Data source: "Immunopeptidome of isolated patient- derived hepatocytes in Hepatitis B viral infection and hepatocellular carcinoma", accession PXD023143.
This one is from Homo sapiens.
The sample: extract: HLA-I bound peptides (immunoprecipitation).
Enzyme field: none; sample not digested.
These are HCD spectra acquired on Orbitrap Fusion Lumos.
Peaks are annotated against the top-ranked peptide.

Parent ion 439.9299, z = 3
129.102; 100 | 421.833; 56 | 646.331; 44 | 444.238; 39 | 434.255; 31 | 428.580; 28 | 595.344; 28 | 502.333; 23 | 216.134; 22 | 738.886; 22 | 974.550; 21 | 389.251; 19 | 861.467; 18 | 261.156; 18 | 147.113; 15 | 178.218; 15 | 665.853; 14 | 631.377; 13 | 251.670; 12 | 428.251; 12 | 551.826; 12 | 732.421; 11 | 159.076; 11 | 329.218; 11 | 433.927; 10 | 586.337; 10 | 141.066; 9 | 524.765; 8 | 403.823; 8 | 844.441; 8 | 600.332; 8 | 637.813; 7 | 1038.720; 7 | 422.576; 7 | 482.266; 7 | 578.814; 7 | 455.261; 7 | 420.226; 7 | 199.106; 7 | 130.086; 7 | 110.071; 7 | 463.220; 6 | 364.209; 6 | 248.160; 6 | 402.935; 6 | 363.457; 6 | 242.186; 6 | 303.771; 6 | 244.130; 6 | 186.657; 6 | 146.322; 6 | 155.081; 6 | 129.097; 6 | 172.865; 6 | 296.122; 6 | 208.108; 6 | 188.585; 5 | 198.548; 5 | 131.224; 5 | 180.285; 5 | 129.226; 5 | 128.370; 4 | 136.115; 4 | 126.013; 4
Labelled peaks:
m/z 147.113: y1
m/z 261.156: y2
m/z 389.251: y3
m/z 502.333: y4
m/z 251.670: y4^2
m/z 631.377: y5
m/z 732.421: y6
m/z 861.467: y7
m/z 974.550: y8
m/z 551.826: y9^2
m/z 595.344: y10^2
m/z 216.134: b2
m/z 586.337: b10^2
m/z 129.102: y1-H2O
m/z 130.086: y1-NH3
m/z 244.130: y2-NH3
m/z 844.441: y7-NH3
m/z 199.106: b2-NH3
m/z 433.927: precursor-H2O^3
m/z 434.255: precursor-NH3^3
m/z 329.218: SKI internal
Leading candidate: KSKIETEIKNK [high]
Molecular formula: C57H104N16O19
Error: +1.1 ppm
Share of listed intensity explained: 47%
Bond coverage: 10 of 10
Precursor neutral mass: 1316.768 Da
Order not fixed by the main ion series: none